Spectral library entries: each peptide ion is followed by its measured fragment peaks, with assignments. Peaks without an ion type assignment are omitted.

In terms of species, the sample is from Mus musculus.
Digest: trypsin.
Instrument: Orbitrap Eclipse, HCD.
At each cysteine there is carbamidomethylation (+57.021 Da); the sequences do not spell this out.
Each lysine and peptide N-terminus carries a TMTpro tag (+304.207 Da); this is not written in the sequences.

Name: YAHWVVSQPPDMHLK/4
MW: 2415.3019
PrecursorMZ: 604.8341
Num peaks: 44
110.072 35 imm H
159.092 57 imm W
199.144 4 int. VV
216.098 4 int. SQ
258.160 7 int. WV-CO
269.107 7 int. MH
286.155 5 int. WV
305.215 5 whole tag
310.140 17 int. PPD
338.691 43 b3++
351.236 10 y3++
416.756 5 y4++
431.731 46 b4++
440.283 3 a1
441.181 6 int. PPDM
451.320 46 y1
468.278 16 b1
481.265 23 b5++
522.796 12 y6++
530.799 9 b6++
539.315 58 b2
564.405 36 y2
565.310 8 b7-H2O++
571.322 100 y7++
574.316 4 b7++
578.239 6 int. PPDMH
626.345 5 y8-H2O++
626.839 9 y8-NH3++
629.339 6 b8-H2O++
638.345 5 b8++
648.379 15 a3
676.374 70 b3
678.867 6 y9++
691.324 6 int. PPDMHL
701.463 15 y3
728.401 8 y10++
777.936 4 y11++
832.504 8 y4
862.453 6 b4
947.531 4 y5
961.522 5 b5
1044.583 14 y6
1060.589 3 b6
1141.636 22 y7
Assignment confidence: 0.99

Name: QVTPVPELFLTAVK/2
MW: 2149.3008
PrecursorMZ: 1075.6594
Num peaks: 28
120.081 6 imm F
199.108 9 int. TP
227.103 32 int. PE
305.215 22 whole tag
340.187 29 int. PEL
405.279 17 a1
423.224 7 int. PVPE
433.273 100 b1
451.320 49 y1
487.255 12 int. PELF
504.347 26 a2
532.342 60 b2
550.389 32 y2
615.379 16 b3-H2O
621.427 19 y3
633.390 61 b3
683.377 9 int. PVPELF
722.474 21 y4
730.446 7 b4
801.516 20 a5
829.511 59 b5
835.562 12 y5
982.626 14 y6
1055.609 9 b7
1168.695 9 b8
1321.804 19 y9
1517.940 8 y11
1600.939 7 b12
Assignment confidence: 0.99

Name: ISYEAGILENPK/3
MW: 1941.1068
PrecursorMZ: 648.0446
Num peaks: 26
136.076 12 imm Y
215.139 5 int. LE-CO
243.134 9 int. LE
274.690 17 y2++
293.113 3 int. YE
305.215 18 whole tag
390.304 6 a1
418.299 21 b1
451.320 44 y1
487.320 5 b2-H2O
505.331 16 b2
548.373 84 y2
640.399 3 a3
650.384 10 b3-H2O
662.416 11 y3
668.395 17 b3
769.442 5 a4
773.448 3 y4-H2O
791.459 8 y4
797.437 33 b4
868.474 18 b5
904.543 5 y5
907.485 3 b6-H2O
925.496 100 b6
1010.585 8 a7
1038.580 21 b7
Assignment confidence: 0.99